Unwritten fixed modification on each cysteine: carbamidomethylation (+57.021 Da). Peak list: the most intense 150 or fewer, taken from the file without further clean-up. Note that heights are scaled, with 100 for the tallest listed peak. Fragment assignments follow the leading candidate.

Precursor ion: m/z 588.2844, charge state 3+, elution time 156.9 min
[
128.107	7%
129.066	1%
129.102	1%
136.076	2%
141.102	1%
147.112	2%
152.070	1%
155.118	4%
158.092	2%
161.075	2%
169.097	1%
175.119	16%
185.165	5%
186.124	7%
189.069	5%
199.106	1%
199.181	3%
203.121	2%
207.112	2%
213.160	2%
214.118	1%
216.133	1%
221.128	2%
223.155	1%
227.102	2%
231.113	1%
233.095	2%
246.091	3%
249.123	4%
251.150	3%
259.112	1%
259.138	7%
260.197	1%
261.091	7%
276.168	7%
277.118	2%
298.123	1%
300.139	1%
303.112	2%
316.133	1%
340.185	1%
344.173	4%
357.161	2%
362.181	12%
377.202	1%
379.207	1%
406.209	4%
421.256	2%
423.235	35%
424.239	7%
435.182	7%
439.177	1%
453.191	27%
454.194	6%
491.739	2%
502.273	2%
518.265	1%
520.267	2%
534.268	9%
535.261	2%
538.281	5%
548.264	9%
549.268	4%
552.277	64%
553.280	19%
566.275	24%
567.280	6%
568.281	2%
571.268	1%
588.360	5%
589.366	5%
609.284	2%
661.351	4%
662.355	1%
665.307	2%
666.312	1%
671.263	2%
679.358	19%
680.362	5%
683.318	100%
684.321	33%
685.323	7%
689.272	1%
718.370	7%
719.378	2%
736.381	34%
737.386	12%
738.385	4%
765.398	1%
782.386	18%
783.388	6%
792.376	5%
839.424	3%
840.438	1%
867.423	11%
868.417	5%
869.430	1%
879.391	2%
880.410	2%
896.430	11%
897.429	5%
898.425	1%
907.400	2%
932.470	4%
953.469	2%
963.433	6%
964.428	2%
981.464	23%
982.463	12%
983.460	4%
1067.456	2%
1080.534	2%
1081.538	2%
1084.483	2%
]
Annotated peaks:
- 683.318: y5
- 552.277: y4
- 423.235: y3
- 736.381: b6
- 684.321: y5+i
- 453.191: b3
- 566.275: b4
- 981.464: b8
- 679.358: b5
- 553.280: y4+i
- 782.386: y6
- 175.119: y1
- 737.386: b6+i
- 982.463: b8+i
- 896.430: y7
- 867.423: b7
- 548.264: b4-H2O
- 534.268: y4-H2O
- 186.124: internal NV-CO
- 718.370: b6-H2O
- 261.091: internal ME
- 259.138: y2-NH3
- 424.239: y3+i
- 276.168: y2
- 435.182: b3-H2O
- 685.323: y5+2i
- 128.107: a1
- 567.280: b4+i
- 783.388: y6+i
- 454.194: b3+i
- 538.281: a4
- 189.069: internal GM
- 680.362: b5+i
- 897.429: y7+i
- 661.351: b5-H2O
- 249.123: internal FT
- 983.460: b8+2i
- 549.268: b4-H2O+i
- 406.209: y3-NH3
- 738.385: b6+2i
- 246.091: internal MN
- 839.424: a7
- 251.150: internal HL
- 1080.534: b9
- 161.075: internal GM-CO
- 303.112: internal GMN
- 221.128: internal FT-CO
- 233.095: internal ME-CO
- 953.469: a8
- 158.092: y1-NH3
- 1084.483: y9
- 719.378: b6-H2O+i
- 227.102: b3(2+)
- 1067.456: y9-NH3
- 665.307: y5-H2O
- 1081.538: b9+i
- 421.256: internal HLLG
- 568.281: b4+2i
- 277.118: internal EF
- 223.155: internal HL-CO
- 898.425: y7+2i
- 214.118: internal NV
- 662.355: b5-H2O+i
- 298.123: b2-H2O
- 666.312: y5-H2O+i
- 340.185: b5(2+)
- 231.113: internal FT-H2O
- 316.133: b2
First choice: (ac)-LCHLLGMNVMEFTR (strong)
Modifications: acetylation on the N-terminus | Chemical formula: C76H123N21O21S3 | Calculated monoisotopic mass: 1761.8365 Da | Intensity explained: 86% | Bond coverage: 12 of 13 | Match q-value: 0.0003 | From protein: Myosin-10 (Myh10, Q61879) | Location: 381-394 | Species: Mus musculus

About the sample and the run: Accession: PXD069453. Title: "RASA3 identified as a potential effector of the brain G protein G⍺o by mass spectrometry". The origin of the sample is Mus musculus. The sample: material: whole brain lysate immunoprecipitate; treatment: anti-Gαo IP, GDP; dose: 100 µM nucleotide; extract: gel plug in-gel tryptic digest. Enzymatic digestion was performed using trypsin. Data were collected on Q Exactive Plus.